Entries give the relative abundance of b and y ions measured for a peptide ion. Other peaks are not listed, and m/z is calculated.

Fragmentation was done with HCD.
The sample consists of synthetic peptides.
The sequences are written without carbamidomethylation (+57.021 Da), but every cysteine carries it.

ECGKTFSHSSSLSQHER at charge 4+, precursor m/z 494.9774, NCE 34
#1 175.119 / 48 "y1+"
#2 221.114 / 29 "y3++"
#3 290.081 / 15 "b2+"
#4 304.162 / 48 "y2+"
#5 328.659 / 28 "y5++"
#6 385.201 / 11 "y6++"
#7 389.855 / 31 "y10+++"
#8 418.866 / 13 "y11+++"
#9 428.717 / 27 "y7++"
#10 441.220 / 100 "y3+"
#11 472.233 / 30 "y8++"
#12 501.571 / 12 "y13+++"
#13 515.749 / 69 "y9++"
#14 563.276 / 46 "y15+++"
#15 569.279 / 51 "y4+"
#16 584.279 / 30 "y10++"
#17 616.620 / 16 "y16+++"
#18 627.795 / 20 "y11++"
#19 656.311 / 76 "y5+"
#20 751.853 / 22 "y13++"
#21 769.395 / 19 "y6+"
#22 856.427 / 15 "y7+"
#23 943.459 / 14 "y8+"
#24 1030.491 / 17 "y9+"

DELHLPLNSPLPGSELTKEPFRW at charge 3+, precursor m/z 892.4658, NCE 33
#1 205.097 / 1 "y1+"
#2 245.077 / 9 "b2+"
#3 353.182 / 1 "b6++"
#4 358.161 / 2 "b3+"
#5 361.198 / 3 "y2+"
#6 409.724 / 1 "b7++"
#7 431.732 / 2 "y6++"
#8 466.745 / 5 "b8++"
#9 482.256 / 3 "y7++"
#10 495.220 / 100 "b4+"
#11 508.267 / 2 "y3+"
#12 510.261 / 13 "b9++"
#13 538.798 / 2 "y8++"
#14 558.788 / 4 "b10++"
#15 603.319 / 1 "y9++"
#16 605.319 / 47 "y4+"
#17 608.304 / 65 "b5+"
#18 615.330 / 1 "b11++"
#19 646.835 / 3 "y10++"
#20 663.856 / 1 "b12++"
#21 675.346 / 2 "y11++"
#22 705.357 / 3 "b6+"
#23 723.872 / 66 "y12++"
#24 734.362 / 17 "y5+"
#25 780.414 / 2 "y13++"
#26 818.441 / 6 "b7+"
#27 828.941 / 8 "y14++"
#28 862.457 / 12 "y6+"
#29 872.457 / 5 "y15++"
#30 929.478 / 5 "y16++"
#31 932.484 / 6 "b8+"
#32 963.505 / 15 "y7+"
#33 986.020 / 2 "y17++"
#34 1019.516 / 11 "b9+"
#35 1034.547 / 37 "y18++"
#36 1036.039 / 4 "b19++"
#37 1076.589 / 6 "y8+"
#38 1091.089 / 6 "y19++"
#39 1116.568 / 1 "b10+"
#40 1159.618 / 1 "y20++"
#41 1205.631 / 3 "y9+"
#42 1229.652 / 8 "b11+"
#43 1292.663 / 2 "y10+"
#44 1349.685 / 2 "y11+"
#45 1446.738 / 5 "y12+"

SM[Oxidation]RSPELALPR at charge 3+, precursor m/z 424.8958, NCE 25
#1 136.589 / 1 "y2++"
#2 175.119 / 5 "y1+"
#3 193.132 / 2 "y3++"
#4 196.092 / 1 "b3++"
#5 228.650 / 1 "y4++"
#6 235.075 / 2 "b2+"
#7 239.608 / 6 "b4++"
#8 272.172 / 32 "y2+"
#9 285.192 / 6 "y5++"
#10 288.134 / 12 "b5++"
#11 352.655 / 31 "b6++"
#12 385.256 / 36 "y3+"
#13 391.176 / 3 "b3+"
#14 398.240 / 4 "y7++"
#15 409.197 / 17 "b7++"
#16 441.756 / 1 "y8++"
#17 444.716 / 8 "b8++"
#18 456.293 / 100 "y4+"
#19 478.208 / 13 "b4+"
#20 501.258 / 1 "b9++"
#21 519.806 / 11 "y9++"
#22 569.377 / 51 "y5+"
#23 593.324 / 5 "y10++"
#24 698.420 / 7 "y6+"
#25 704.303 / 52 "b6+"
#26 795.472 / 1 "y7+"
#27 817.387 / 8 "b7+"
#28 888.424 / 8 "b8+"

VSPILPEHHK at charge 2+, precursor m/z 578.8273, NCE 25
#1 147.113 / 1 "y1+"
#2 187.108 / 4 "b2+"
#3 284.172 / 2 "y2+"
#4 380.709 / 1 "y6++"
#5 397.245 / 4 "b4+"
#6 421.231 / 1 "y3+"
#7 437.245 / 1 "b8++"
#8 437.251 / 1 "y7++"
#9 485.777 / 100 "y8++"
#10 510.329 / 5 "b5+"
#11 529.293 / 15 "y9++"
#12 550.273 / 1 "y4+"
#13 647.326 / 22 "y5+"
#14 760.410 / 10 "y6+"
#15 873.483 / 3 "b8+"
#16 873.494 / 3 "y7+"
#17 970.547 / 8 "y8+"

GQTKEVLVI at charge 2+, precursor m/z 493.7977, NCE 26
#1 132.102 / 54 "y1+"
#2 186.087 / 9 "b2+"
#3 231.170 / 55 "y2+"
#4 428.250 / 5 "b8++"
#5 643.341 / 20 "b6+"
#6 756.425 / 100 "b7+"
#7 801.508 / 13 "y7+"
#8 855.493 / 47 "b8+"

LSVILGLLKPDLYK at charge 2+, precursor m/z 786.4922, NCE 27
#1 147.113 / 15 "y1+"
#2 201.123 / 8 "b2+"
#3 300.192 / 45 "b3+"
#4 310.176 / 16 "y2+"
#5 413.276 / 49 "b4+"
#6 423.260 / 16 "y3+"
#7 523.816 / 8 "y9++"
#8 526.360 / 11 "b5+"
#9 538.287 / 1 "y4+"
#10 580.358 / 25 "y10++"
#11 583.381 / 14 "b6+"
#12 635.340 / 47 "y5+"
#13 636.900 / 37 "y11++"
#14 686.434 / 22 "y12++"
#15 696.465 / 15 "b7+"
#16 729.950 / 15 "y13++"
#17 763.435 / 36 "y6+"
#18 809.549 / 7 "b8+"
#19 876.519 / 34 "y7+"
#20 937.644 / 2 "b9+"
#21 989.603 / 16 "y8+"
#22 1046.625 / 100 "y9+"
#23 1149.724 / 9 "b11+"
#24 1159.708 / 49 "y10+"
#25 1262.808 / 6 "b12+"
#26 1272.793 / 12 "y11+"
#27 1371.861 / 1 "y12+"
#28 1425.872 / 6 "b13+"

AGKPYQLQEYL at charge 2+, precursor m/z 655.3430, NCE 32
#1 129.066 / 7 "b2+"
#2 132.102 / 61 "y1+"
#3 257.161 / 17 "b3+"
#4 295.165 / 88 "y2+"
#5 323.171 / 15 "b6++"
#6 379.713 / 14 "b7++"
#7 443.743 / 18 "b8++"
#8 508.264 / 12 "b9++"
#9 517.277 / 14 "b5+"
#10 645.336 / 56 "b6+"
#11 758.420 / 58 "b7+"
#12 886.478 / 34 "b8+"
#13 1015.521 / 100 "b9+"
#14 1053.525 / 7 "y8+"
#15 1178.584 / 10 "b10+"

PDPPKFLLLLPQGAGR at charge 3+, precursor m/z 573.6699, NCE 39
#1 175.119 / 5 "y1+"
#2 213.087 / 18 "b2+"
#3 232.140 / 1 "y2+"
#4 244.632 / 1 "y5++"
#5 293.159 / 21 "y6++"
#6 303.178 / 1 "y3+"
#7 310.140 / 3 "b3+"
#8 341.682 / 1 "b6++"
#9 349.701 / 1 "y7++"
#10 360.199 / 18 "y4+"
#11 398.224 / 2 "b7++"
#12 407.193 / 2 "b4+"
#13 454.766 / 2 "b8++"
#14 488.258 / 16 "y5+"
#15 511.308 / 1 "b9++"
#16 535.287 / 1 "b5+"
#17 585.310 / 100 "y6+"
#18 656.909 / 1 "y12++"
#19 682.356 / 3 "b6+"
#20 698.394 / 14 "y7+"
#21 705.435 / 1 "y13++"
#22 753.961 / 3 "y14++"
#23 795.440 / 6 "b7+"
#24 811.475 / 10 "y15++"
#25 811.478 / 10 "y8+"
#26 908.524 / 8 "b8+"
#27 924.562 / 6 "y9+"
#28 1021.608 / 5 "b9+"
#29 1037.647 / 3 "y10+"
#30 1134.692 / 1 "b10+"
#31 1184.715 / 2 "y11+"
#32 1312.810 / 1 "y12+"
#33 1409.863 / 1 "y13+"